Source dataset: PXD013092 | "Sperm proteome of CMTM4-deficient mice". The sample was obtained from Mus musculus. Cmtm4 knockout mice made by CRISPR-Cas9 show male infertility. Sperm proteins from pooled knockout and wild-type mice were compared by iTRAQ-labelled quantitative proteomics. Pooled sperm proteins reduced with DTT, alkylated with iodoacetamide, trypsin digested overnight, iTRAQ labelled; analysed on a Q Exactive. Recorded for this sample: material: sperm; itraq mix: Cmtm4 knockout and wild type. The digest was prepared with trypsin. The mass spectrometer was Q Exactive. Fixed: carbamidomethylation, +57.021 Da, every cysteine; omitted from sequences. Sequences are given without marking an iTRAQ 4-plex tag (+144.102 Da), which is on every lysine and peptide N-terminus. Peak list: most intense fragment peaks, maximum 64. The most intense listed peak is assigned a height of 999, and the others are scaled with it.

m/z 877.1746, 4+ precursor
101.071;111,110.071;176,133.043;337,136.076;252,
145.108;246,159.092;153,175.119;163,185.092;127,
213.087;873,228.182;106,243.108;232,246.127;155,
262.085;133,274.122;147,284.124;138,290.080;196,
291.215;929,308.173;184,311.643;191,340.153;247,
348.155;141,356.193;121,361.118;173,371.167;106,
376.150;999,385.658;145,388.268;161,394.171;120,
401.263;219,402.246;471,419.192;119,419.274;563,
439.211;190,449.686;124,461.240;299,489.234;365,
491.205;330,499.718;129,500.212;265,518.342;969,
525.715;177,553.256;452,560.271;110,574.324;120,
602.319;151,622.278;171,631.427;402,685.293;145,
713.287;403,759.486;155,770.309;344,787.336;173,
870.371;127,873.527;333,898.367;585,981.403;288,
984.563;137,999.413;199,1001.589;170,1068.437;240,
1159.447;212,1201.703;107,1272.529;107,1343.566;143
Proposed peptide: YMNCGQTCIAPDYILCEASLQNQIVQK
Match confidence: high, 99%
Formula: C144[13C]6H241N39[15N]2O47S4
Theoretical neutral mass: 3504.6753 Da
Error: -1.7 ppm
Matched intensity: 77%
Cleavages seen: 18 of 26
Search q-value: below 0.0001
Residues the ladder does not order: P11-A18, S19-L20
Ions assigned: 101.07 [imm Q], 133.04 [imm C(cam)], 136.08 [imm Y], 145.11 [whole tag], 185.09 [internal-PD-CO], 213.09 [internal-PD], 243.11 [internal-QN], 246.13 [internal-CI-CO], 262.09 [internal-TC], 274.12 [internal-CI], 284.12 [internal-APD], 290.08 [internal-CE], 291.22 [y(1)], 308.17 [b(1)], 356.19 [internal-LQN], 361.12 [internal-CEA], 371.17 [internal-QNQ], 376.15 [internal-PDY], 401.26 [y(2)-H2O], 402.25 [y(2)-NH3], 419.27 [y(2)], 439.21 [b(2)], 489.23 [internal-PDYI], 518.34 [y(3)], 553.26 [b(3)], 602.32 [internal-PDYIL], 631.43 [y(4)], 685.29 [a(4)], 713.29 [b(4)], 759.49 [y(5)], 770.31 [b(5)], 870.37 [a(6)], 873.53 [y(6)], 898.37 [b(6)], 981.40 [b(7)-H2O], 984.56 [y(7)-NH3], 999.41 [b(7)], 1001.59 [y(7)], 1159.45 [b(8)], 1201.70 [y(9)], 1272.53 [b(9)], 1343.57 [b(10)]